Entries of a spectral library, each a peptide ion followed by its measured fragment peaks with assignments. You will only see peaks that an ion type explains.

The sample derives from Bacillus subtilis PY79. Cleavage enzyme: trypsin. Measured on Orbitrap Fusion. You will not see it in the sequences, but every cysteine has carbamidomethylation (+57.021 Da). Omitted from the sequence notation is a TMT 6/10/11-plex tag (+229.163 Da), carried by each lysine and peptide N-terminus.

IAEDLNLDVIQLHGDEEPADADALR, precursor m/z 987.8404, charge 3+
101.0709	14	imm Q
110.0709	35	imm H
175.1189	50	y1
230.1703	59	intact tag
284.1244	36	int(PAD)
343.2548	13	b1
359.2406	36	y3
543.3356	15	b3
545.3022	65	y5
658.3622	78	b4
771.4473	38	b5
828.4238	48	y8
885.4901	68	b6
1086.5089	21	y10
1113.6003	100	b8
1212.6693	25	b9
1258.5569	37	y12
1395.6154	15	y13
Match confidence: almost certain, 99%

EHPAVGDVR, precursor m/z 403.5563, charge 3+
102.0551	1	imm E
110.0714	26	imm H
112.0870	2	imm R-NH3
141.1024	18	int(PA-CO)
143.1181	2	int(AV-CO)
158.0926	8	y1-NH3
169.0974	15	int(PA)
171.1131	2	int(AV)
175.1192	36	y1
230.1707	37	intact tag
257.1614	10	y2-NH3
268.1663	1	int(PAV)
272.1248	7	int(VGD)
274.1880	100	y2
331.2188	30	a1
343.1622	3	int(AVGD)
359.2138	73	b1
372.1895	2	y3-NH3
389.2158	2	y3
429.2106	4	y4-NH3
440.2157	3	int(PAVGD)
446.2376	8	y4
468.2784	57	a2
478.2627	1	b2-H2O
496.2736	98	b2
528.2800	2	y5-NH3
545.3065	18	y5
593.3260	6	b3
616.3438	25	y6
636.3691	9	a4
664.3651	5	b4
713.3973	6	y7
Match confidence: almost certain, 99%